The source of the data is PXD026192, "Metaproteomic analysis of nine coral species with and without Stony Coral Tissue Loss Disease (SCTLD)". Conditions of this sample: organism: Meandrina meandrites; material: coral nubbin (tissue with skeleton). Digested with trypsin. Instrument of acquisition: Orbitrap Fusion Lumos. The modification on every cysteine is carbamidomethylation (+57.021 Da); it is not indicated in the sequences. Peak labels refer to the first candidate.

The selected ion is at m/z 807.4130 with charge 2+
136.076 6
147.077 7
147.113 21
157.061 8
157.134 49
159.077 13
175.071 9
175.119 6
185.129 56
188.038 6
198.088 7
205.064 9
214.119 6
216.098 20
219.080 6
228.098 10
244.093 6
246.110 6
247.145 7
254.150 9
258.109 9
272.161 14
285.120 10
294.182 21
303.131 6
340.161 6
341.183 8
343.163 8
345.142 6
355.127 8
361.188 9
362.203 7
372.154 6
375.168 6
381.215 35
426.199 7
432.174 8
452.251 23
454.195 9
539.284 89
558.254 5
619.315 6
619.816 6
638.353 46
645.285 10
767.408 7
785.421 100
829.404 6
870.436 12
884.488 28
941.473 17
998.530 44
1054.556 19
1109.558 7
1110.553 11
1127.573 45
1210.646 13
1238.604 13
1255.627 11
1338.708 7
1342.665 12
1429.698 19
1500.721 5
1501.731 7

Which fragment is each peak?
int. SS-CO 147.077; y1 147.113; int. SS-H2O 157.061; a2 157.134; int. AS 159.077; int. SS 175.071; b2 185.129; int. SQ-H2O 198.088; int. NV 214.119; int. SQ 216.098; int. ASS-H2O 228.098; int. EN 244.093; int. ASS 246.110; int. VF 247.145; b3-H2O 254.150; int. QE 258.109; b3 272.161; int. SSQ-H2O 285.120; y2 294.182; int. SSQ 303.131; b4-H2O 341.183; int. ENV 343.163; int. SQE 345.142; int. NVF 361.188; int. QEN 372.154; y3 381.215; int. SSQE 432.174; y4 452.251; y5 539.284; y11-H2O²⁺ 619.315; y11-H2O²⁺+i 619.816; y6 638.353; y7-H2O 767.408; y7 785.421; b8 829.404; y8 884.488; y9 998.530; y10-H2O 1109.558; y10-NH3 1110.553; y10 1127.573; y11-NH3 1238.604; y11 1255.627; y12 1342.665; y13 1429.698

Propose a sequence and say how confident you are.
* IASSQENVFVSASFK [0.99]
Another precursor seems to contribute: GM[+15.9949]AGAGVLAGFDEFKK, charge 2, m/z 807.40; its peaks: b2 205.064; y7 870.436; y8 941.473; y9 1054.556; y11 1210.646; y13 1338.708